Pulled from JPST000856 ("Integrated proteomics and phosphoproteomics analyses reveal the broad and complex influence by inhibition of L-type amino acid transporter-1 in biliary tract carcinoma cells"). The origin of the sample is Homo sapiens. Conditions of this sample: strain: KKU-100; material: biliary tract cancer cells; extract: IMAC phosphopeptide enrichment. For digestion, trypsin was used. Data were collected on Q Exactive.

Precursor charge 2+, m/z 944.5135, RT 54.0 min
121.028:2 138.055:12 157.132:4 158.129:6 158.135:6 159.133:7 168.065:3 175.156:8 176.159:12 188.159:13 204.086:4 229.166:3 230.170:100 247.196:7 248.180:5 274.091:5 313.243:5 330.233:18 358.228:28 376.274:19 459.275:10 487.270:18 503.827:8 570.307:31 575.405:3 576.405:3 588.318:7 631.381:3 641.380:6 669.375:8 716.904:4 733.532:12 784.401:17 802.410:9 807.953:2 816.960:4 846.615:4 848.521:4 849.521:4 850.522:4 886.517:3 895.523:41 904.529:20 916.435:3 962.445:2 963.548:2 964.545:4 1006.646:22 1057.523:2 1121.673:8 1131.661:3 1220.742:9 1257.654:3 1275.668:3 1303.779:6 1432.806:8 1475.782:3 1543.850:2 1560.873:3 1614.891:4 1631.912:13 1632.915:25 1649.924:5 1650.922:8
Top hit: (tmt)-QET(ph)VDC(cam)LK(tmt)K(tmt)
How sure: 99%
Elemental formula: C70[13C]12H142N16[15N]3O26PS | Error: -1.1 ppm | Matched intensity: 58% | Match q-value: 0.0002 | Neutral mass: 1887.012 Da | Order taken from the database: none
Matched peaks: intact tag (230.170), precursor-H3PO4(2+) (895.523), b3-H3PO4 (570.307), b1 (358.228), y4 (1006.646), y1 (376.274), b2 (487.270), a1 (330.233), b5-H3PO4 (784.401), y2 (733.532), a2 (459.275), y6 (1220.742), y5 (1121.673), b4-H3PO4 (669.375), y4(2+) (503.827), y7-H3PO4 (1303.779), y3 (846.615), internal-C(cam)LK(tmt) (631.381), b7-H3PO4 (1057.523)